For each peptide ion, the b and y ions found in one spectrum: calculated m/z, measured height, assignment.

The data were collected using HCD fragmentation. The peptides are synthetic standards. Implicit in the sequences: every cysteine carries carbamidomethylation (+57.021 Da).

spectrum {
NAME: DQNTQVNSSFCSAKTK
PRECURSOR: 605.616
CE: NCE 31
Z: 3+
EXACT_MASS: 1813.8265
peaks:
147.113; 220 y1
244.093; 1000 b2
248.160; 270 y2
267.666; 40 y5²⁺
347.681; 120 y6²⁺
358.136; 140 b3
376.255; 180 y3
421.215; 170 y7²⁺
447.293; 110 y4
459.183; 150 b4
464.731; 90 y8²⁺
508.247; 280 y9²⁺
534.325; 370 y5
565.269; 500 y10²⁺
587.242; 70 b5
614.803; 580 y11²⁺
678.832; 300 y12²⁺
686.310; 70 b6
694.355; 800 y6
729.356; 440 y13²⁺
786.378; 790 y14²⁺
841.424; 590 y7
928.456; 540 y8
1015.488; 410 y9
1129.531; 790 y10
1228.599; 370 y11
1356.658; 70 y12
}

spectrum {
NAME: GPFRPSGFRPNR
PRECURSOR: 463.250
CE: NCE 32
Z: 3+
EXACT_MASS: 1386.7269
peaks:
155.081; 225 b2
175.119; 200 y1
193.611; 75 y3²⁺
302.150; 38 b3
345.196; 25 y5²⁺
373.706; 25 y6²⁺
386.215; 438 y3
417.222; 38 y7²⁺
423.716; 25 b8²⁺
458.251; 213 b4
465.749; 1000 y8²⁺
501.767; 162 b9²⁺
550.293; 25 b10²⁺
617.334; 38 y10²⁺
642.336; 38 b6
699.357; 75 b7
846.426; 50 b8
}

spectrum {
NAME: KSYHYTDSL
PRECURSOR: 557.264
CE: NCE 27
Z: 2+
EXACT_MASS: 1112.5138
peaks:
110.071; 10 immonium H
132.102; 250 y1
216.134; 30 b2
219.134; 550 y2
334.161; 110 y3
340.164; 20 b5²⁺
379.198; 60 b3
390.687; 70 b6²⁺
435.209; 110 y4
448.201; 550 b7²⁺
491.717; 1000 b8²⁺
516.257; 470 b4
598.272; 190 y5
679.320; 250 b5
735.331; 130 y6
780.367; 150 b6
895.394; 320 b7
898.394; 50 y7
982.427; 230 b8
985.426; 200 y8
}

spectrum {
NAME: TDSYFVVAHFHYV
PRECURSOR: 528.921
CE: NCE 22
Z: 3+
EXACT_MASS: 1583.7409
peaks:
118.086; 50 y1
217.082; 400 b2
281.150; 40 y2
304.114; 50 b3
418.208; 20 y3
486.259; 40 y8²⁺
559.793; 210 y9²⁺
641.324; 150 y10²⁺
684.840; 1000 y11²⁺
702.336; 30 y5
742.354; 240 y12²⁺
773.373; 50 y6
872.441; 50 y7
971.510; 20 y8
}